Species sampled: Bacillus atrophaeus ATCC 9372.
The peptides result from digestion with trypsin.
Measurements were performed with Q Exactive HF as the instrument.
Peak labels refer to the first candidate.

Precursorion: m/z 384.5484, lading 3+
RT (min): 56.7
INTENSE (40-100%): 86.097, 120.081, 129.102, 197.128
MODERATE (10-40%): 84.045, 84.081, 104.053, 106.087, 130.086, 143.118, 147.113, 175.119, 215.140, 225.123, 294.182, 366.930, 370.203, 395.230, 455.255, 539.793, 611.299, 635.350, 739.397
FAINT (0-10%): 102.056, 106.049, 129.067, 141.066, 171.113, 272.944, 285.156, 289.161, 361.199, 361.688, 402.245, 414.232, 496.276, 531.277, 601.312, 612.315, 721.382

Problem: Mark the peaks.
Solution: 147.113 is y1 +K; 294.182 is y2 +F; 395.230 is y3 +T; 496.276 is y4 +T; 611.299 is y5 +D; 739.397 is y6 +K; 370.203 is y6++; 455.255 is y8++ +GL; 129.102 is y1-H2O; 130.086 is y1-NH3; 721.382 is y6-H2O; 361.199 is y6-H2O++; 361.688 is y6-NH3++; 225.123 is b2-H2O; 102.056 is a1; 215.140 is a2; 143.118 is internal LG-CO; 171.113 is internal LG; 414.232 is internal GLKD; 84.045 is imm E-H2O; 84.081 is imm K-NH3; 86.097 is imm L/I; 120.081 is imm F

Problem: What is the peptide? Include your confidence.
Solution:
#1 ELGLKDTTFK (99%)